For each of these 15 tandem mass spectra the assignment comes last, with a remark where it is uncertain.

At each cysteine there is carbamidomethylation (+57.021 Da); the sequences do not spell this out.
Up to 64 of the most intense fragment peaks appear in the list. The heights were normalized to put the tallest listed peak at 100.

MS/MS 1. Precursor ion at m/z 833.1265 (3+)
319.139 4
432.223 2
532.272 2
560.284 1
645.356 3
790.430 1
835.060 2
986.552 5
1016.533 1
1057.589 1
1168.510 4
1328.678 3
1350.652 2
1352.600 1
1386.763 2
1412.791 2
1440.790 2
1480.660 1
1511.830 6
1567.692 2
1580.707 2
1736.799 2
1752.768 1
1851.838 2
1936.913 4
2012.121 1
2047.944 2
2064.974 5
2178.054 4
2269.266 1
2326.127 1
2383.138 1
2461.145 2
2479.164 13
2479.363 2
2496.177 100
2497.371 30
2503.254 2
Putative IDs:
#1 VETGVLKPGMVVT(-18.01)FAPVNVTTEVK (0.30)
#2 anything else (0.70)
Matched peaks:
ion	m/z
y7	790.43
y9	986.55
y10	1057.59
y13	1386.76
y19	2012.12
y22	2269.27
b14	1440.79
b15	1511.83
a14	1412.79
parent	2497.37

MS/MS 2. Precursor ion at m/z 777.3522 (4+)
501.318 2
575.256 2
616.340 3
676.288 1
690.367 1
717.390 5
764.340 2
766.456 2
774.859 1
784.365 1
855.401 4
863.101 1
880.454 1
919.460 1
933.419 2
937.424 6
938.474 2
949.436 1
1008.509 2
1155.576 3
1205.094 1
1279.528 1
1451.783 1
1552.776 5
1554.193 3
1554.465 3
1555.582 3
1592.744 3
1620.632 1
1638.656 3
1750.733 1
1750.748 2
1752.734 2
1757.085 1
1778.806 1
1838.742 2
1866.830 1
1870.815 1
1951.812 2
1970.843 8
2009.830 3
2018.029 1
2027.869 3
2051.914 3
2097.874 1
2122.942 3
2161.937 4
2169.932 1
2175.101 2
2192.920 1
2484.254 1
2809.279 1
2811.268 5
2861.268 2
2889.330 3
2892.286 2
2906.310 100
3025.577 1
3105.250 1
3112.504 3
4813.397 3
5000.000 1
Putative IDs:
#1 AEPPQCTSLAWSADGQTLFAGYTDNLVR with a calcium ion in place of two protons (+37.947 Da); the site is not settled (0.90)
Protein's organism: Homo sapiens
Matched peaks:
ion	m/z
y4	501.32
y5	616.34
y6	717.39
y7	880.45
y9	1008.51
y10	1155.58
y16	1778.81
y17++	933.42
y18	2051.91
y19	2122.94
y25	2809.28
y26	2906.31
b17	1838.74
b18	1951.81
b20	2169.93
y8-H2O	919.46

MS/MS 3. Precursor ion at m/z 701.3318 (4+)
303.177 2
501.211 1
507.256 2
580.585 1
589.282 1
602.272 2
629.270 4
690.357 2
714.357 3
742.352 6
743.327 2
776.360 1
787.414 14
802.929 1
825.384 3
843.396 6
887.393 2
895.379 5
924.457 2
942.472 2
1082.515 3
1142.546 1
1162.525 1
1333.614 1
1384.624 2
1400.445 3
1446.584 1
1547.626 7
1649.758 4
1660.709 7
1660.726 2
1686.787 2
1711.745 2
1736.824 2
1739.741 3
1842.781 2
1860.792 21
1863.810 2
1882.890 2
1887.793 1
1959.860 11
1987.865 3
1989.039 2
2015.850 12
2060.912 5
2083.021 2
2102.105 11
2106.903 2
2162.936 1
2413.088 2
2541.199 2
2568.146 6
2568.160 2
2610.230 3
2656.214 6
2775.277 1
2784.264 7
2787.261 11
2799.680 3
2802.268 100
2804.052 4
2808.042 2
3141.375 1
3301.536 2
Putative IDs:
#1 AYHEQLTVAEITNACFEPANQM(+15.99)VK, carrying a sodium ion in place of a proton (+21.982 Da) at an undetermined site (0.35)
#2 anything else (0.65)
Matched peaks:
ion	m/z
y12	1446.58
y14	1660.73
y15++	895.38
y16	1860.79
y17	1959.86
y18	2060.91
y22	2568.16
b4	501.21
b5	629.27
b6	742.35
b7	843.40
b8	942.47
b9++	507.26
b10	1142.55
b23	2656.21
y16-H2O	1842.78
y21-H2O	2413.09
b7-H2O	825.38
b8-H2O	924.46
a6	714.36
parent	2802.27

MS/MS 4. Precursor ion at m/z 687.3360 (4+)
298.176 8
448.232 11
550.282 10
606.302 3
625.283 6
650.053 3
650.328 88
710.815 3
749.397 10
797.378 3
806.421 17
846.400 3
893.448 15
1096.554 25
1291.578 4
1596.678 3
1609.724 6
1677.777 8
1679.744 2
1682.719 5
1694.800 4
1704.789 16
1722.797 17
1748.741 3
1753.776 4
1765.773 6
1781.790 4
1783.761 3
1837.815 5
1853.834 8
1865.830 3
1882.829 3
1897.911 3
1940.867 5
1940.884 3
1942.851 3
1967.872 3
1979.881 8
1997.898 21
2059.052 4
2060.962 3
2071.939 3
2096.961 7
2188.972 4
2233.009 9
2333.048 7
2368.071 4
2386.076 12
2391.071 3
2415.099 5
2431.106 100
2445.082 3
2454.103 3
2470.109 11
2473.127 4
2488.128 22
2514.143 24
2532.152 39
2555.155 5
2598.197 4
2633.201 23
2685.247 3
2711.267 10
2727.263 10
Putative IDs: no peptide assigned

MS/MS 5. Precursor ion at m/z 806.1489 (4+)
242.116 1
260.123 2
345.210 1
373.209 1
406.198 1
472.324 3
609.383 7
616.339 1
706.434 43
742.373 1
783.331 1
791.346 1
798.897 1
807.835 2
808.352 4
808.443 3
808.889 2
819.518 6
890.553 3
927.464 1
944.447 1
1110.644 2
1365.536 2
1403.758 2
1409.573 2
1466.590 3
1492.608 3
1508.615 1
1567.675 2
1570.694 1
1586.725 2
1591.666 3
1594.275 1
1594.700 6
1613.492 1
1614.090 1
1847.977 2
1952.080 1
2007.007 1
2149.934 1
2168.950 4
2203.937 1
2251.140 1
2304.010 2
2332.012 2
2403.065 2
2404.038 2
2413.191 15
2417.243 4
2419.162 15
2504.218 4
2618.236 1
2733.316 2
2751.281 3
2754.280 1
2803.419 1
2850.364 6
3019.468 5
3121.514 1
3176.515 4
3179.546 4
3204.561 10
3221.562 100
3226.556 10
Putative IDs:
#1 TTGIVMDSGDGVTHTVPIYEGYALPHAILR plus a potassium ion in place of a proton (+37.956 Da), site not determined (0.40)
#2 anything else (0.60)
Matched peaks:
ion	m/z
y4	472.32
y5	609.38
y6	706.43
y7	819.52
y8	890.55
y10	1110.64
y23	2504.22
y28	3019.47
b3	260.12
b4	373.21
b14	1409.57
b21	2168.95
b22	2332.01
b23	2403.07
y6-NH3++	345.21
b3-H2O	242.12
b15-H2O	1492.61
b16-H2O	1591.67
a22	2304.01
parent	3221.56
internal-IYE	406.20

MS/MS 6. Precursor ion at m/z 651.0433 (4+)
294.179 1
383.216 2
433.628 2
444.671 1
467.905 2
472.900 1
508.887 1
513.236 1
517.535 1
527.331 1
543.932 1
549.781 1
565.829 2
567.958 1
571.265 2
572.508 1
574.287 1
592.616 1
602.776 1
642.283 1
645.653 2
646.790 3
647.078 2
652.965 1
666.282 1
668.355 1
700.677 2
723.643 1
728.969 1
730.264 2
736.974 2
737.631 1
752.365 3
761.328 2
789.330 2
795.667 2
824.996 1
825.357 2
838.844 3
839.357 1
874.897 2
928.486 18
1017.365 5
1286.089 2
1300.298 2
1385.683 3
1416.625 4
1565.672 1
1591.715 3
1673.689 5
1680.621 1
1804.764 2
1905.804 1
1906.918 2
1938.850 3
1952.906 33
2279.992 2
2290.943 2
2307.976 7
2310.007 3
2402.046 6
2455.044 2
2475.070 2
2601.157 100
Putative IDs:
#1 SLDLFNCEVTNLNDYRESVFK plus a potassium ion in place of a proton (+37.956 Da), site not determined (0.25)
#2 anything else (0.75)
Matched peaks:
ion	m/z
y2	294.18
y6++	383.22
y7	928.49
b8	1017.37
b14	1673.69
b19	2307.98
b20	2455.04
b19-NH3	2290.94
a19	2279.99
parent-NH3++++	646.79
parent	2601.16

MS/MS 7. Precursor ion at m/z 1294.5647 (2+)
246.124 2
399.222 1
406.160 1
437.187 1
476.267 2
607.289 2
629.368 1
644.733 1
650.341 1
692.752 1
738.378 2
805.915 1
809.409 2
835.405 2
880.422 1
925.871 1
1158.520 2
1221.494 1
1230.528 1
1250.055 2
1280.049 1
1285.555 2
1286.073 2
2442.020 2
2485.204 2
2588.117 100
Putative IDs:
#1 LCYVALDFEQEMATAASSSSLEK with a calcium ion in place of two protons (+37.947 Da) (unlocalised) (0.40)
#2 anything else (0.60)
Matched peaks:
ion	m/z
y4	476.27
y6	650.34
b3	437.19
b5	607.29
b7	835.41
b22	2442.02
y17-H2O++	925.87
a2	246.12
parent-H2O++	1285.56
parent-NH3++	1286.07
parent	2588.12

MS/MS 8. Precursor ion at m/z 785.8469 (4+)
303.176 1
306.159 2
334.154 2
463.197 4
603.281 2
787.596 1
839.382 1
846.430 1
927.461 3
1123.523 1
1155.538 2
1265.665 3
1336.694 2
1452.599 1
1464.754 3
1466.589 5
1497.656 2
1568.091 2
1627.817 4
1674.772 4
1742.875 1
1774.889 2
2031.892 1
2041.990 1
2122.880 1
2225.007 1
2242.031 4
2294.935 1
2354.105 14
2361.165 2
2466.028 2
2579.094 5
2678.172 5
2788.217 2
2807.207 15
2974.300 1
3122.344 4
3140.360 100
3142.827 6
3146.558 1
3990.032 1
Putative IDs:
#1 FWEVISDEHGIDPTGTYHGDSDLQLER and an aluminium ion in place of three protons (+23.958 Da), position not fixed by the fragments (0.40)
#2 anything else (0.60)
Matched peaks:
ion	m/z
y22	2466.03
y23	2579.09
y24	2678.17
y25	2807.21
b2	334.15
b3	463.20
b12	1452.60
a2	306.16
parent	3140.36

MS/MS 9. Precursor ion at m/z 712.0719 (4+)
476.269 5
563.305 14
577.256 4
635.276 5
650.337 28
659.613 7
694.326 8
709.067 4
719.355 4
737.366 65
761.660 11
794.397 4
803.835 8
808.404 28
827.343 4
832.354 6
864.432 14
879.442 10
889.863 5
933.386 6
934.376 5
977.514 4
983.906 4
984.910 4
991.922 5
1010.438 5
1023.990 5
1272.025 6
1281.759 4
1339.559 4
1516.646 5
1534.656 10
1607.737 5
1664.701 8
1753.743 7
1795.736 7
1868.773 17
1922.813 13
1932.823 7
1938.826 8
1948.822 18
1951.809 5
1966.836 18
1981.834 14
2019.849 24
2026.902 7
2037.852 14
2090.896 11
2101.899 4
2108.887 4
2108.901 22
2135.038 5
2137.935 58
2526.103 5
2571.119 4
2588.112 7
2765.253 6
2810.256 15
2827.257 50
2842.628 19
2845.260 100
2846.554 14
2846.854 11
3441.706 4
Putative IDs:
#1 EKLCYVALDFEQEMATAASSSSLEK with a calcium ion in place of two protons (+37.947 Da); the site is not settled (0.90)
Matched peaks:
ion	m/z
y4	476.27
y5	563.31
y6	650.34
y7	737.37
y8	808.40
y9	879.44
y15++	803.84
y16	1753.74
y17	1868.77
y18	1981.83
y23	2588.11
b5	694.33
b7	864.43
b8	977.51
b12	1534.66
b13++	832.35
b15++	933.39
b16	1966.84
b16++	983.91
b17	2037.85
b18	2108.90
y7-H2O	719.36
y23-NH3	2571.12
b12-H2O	1516.65
b16-H2O	1948.82
b17-H2O	2019.85
b17-H2O++	1010.44
b18-H2O	2090.90
a16	1938.83
parent	2845.26

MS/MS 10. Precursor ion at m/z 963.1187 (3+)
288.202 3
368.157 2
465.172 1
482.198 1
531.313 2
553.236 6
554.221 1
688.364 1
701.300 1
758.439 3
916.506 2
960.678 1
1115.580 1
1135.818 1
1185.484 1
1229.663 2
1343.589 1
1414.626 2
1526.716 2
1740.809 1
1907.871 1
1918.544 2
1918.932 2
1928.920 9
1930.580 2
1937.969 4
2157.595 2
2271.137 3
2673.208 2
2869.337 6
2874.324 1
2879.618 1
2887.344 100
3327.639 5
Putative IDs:
#1 TLGLYGKDQQEAALVDMVNDGVEDLR + a calcium ion in place of two protons (+37.947 Da) (site open) (0.40)
#2 anything else (0.60)
Matched peaks:
ion	m/z
y2	288.20
y6	688.36
y24	2673.21
b16	1740.81
parent	2887.34

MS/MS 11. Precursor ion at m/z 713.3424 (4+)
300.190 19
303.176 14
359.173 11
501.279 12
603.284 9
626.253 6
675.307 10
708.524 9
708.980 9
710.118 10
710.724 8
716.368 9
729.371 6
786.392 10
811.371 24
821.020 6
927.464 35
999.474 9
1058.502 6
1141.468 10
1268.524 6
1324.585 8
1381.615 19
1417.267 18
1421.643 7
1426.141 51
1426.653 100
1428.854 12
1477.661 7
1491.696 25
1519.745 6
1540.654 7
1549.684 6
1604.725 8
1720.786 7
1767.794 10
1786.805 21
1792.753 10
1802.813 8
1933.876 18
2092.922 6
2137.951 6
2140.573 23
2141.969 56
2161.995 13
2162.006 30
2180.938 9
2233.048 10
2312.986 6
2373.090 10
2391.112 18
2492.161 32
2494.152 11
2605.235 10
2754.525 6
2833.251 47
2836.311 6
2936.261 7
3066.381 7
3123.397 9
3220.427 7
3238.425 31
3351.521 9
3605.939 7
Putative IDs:
#1 NMITGTAPLDGCILVVAANDGPMPQTR and a potassium ion in place of a proton (+37.956 Da), position not fixed by the fragments (0.40)
#2 anything else (0.60)
Matched peaks:
ion	m/z
y4	501.28
y6	729.37
y20	2162.01
y21	2233.05
y23	2391.11
y24	2492.16
y25	2605.24
b3	359.17
y18-H2O	1933.88
y23-H2O	2373.09
b14-H2O	1477.66

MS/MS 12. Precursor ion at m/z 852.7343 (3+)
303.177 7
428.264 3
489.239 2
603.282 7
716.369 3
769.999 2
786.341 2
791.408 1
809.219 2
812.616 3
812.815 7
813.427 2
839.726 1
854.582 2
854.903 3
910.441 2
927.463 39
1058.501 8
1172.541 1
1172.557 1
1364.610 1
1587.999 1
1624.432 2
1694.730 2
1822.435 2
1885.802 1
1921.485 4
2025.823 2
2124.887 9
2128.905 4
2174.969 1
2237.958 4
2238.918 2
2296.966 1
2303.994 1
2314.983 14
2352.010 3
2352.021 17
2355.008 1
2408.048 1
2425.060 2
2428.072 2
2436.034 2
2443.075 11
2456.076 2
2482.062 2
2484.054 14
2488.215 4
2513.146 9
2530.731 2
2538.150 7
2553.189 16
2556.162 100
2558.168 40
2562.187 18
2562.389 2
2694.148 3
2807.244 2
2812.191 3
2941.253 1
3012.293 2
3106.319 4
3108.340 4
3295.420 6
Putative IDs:
#1 IKWGDAGAEYVVESTGVFTTMEK with a potassium ion in place of a proton (+37.956 Da) (unlocalised) (0.35)
#2 anything else (0.65)
Matched peaks:
ion	m/z
y20	2128.91
y21	2314.98
y22	2443.08
b3	428.26
y21-H2O	2296.97
y22-H2O	2425.06
parent	2556.16

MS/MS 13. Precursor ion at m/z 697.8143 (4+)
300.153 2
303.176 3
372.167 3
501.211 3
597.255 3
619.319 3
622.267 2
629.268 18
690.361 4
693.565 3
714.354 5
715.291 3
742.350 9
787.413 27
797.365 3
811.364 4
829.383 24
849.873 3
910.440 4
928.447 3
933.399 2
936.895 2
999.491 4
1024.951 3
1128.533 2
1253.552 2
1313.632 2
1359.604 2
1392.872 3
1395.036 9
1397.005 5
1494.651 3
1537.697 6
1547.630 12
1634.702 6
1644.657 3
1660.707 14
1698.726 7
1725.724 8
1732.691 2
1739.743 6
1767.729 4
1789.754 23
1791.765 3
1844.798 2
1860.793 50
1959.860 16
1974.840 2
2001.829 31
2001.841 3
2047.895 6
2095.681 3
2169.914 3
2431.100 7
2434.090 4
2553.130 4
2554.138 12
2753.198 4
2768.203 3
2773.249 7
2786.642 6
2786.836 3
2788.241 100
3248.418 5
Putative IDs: not identified

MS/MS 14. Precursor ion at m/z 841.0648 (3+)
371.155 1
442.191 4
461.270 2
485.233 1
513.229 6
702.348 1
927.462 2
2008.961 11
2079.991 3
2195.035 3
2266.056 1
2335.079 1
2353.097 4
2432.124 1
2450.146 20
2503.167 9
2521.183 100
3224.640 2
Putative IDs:
#1 APSADAPMFVMGVNHEKYDNSLK (0.90)
PTMs: none
Intensity explained: 93%
Protein's organism: Homo sapiens
Order taken from the database: P7-M11, G12-D19, N20-K23
Matched peaks:
ion	m/z
y4	461.27
y12++	702.35
y17	2008.96
y18	2079.99
y19	2195.04
y20	2266.06
y21	2353.10
y22	2450.15
b5	442.19
b6	513.23
y21-H2O	2335.08
y22-H2O	2432.12
a6	485.23
parent	2521.18
internal-PSAD	371.16

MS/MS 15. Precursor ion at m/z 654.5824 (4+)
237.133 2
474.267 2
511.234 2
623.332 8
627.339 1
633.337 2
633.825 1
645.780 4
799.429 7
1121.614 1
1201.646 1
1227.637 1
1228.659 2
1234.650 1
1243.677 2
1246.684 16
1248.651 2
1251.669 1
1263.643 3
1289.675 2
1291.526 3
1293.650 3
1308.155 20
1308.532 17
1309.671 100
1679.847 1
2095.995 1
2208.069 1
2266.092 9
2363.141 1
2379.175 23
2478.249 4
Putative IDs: not identified

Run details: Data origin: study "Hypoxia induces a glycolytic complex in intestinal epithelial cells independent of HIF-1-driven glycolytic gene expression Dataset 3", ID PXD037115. The sample under study is from Homo sapiens. The study asks how hypoxia promotes glycolysis beyond HIF-1-driven transcription of glycolytic enzymes. Rate-limiting glycolytic enzymes were immunoprecipitated from Caco-2 intestinal epithelial cells kept in normoxia or hypoxia (1% O2), and their interactomes were analysed by mass spectrometry. Digested with trypsin. Which instrument? Q Exactive. Note that fragments of known charge are reported as if singly charged.